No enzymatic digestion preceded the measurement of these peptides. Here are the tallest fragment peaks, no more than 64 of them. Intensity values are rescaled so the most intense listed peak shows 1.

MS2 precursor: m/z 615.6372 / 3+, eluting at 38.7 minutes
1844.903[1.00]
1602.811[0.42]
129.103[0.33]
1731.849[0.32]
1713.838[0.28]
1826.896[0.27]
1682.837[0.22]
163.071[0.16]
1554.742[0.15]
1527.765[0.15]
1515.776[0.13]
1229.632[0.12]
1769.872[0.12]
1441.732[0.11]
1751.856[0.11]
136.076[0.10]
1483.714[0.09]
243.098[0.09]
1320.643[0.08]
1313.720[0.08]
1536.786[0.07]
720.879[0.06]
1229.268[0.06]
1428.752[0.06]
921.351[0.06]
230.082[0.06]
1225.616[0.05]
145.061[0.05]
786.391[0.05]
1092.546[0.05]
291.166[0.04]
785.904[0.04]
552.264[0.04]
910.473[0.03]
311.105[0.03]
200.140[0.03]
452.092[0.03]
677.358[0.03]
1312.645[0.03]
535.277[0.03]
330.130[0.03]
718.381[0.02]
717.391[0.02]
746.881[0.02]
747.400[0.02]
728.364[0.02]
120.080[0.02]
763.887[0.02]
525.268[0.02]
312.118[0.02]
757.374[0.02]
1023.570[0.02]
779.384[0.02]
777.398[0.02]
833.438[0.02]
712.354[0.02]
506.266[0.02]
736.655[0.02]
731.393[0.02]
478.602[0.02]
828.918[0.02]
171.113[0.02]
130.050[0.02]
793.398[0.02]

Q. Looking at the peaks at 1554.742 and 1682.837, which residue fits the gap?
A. A residue mass of 128.095, that of lysine (K), matches the observed gap of 128.095.

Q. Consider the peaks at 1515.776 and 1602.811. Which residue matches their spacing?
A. The distance between the peaks is 87.035, which fits the residue mass of serine (S), 87.032.

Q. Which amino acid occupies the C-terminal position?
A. G, that is, glycine.

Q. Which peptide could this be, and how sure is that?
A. (ac)-AESSDKLYRVEYAKSG, 99%

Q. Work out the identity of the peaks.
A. imm. Y (136.076), y2-18 (145.061), y2 (163.071), int AK (200.140), b2 (243.098), y3 (291.166), b3-18 (312.118), b3 (330.130), y5 (525.268), y14-17^2 (793.398), y11 (1313.720), b11 (1320.643), y12 (1428.752), b12 (1483.714), y13 (1515.776), b13 (1554.742), y14 (1602.811), b14 (1682.837), y15-18 (1713.838), y15 (1731.849), b15-18 (1751.856), b15 (1769.872), prec (1844.903)

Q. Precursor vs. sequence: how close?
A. theoretical_mz=615.6390; error=-2.9 ppm.

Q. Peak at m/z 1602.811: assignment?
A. m/z 1602.811, ion y14, the last 14 residues (SSDKLYRVEYAKSG), charge 1+.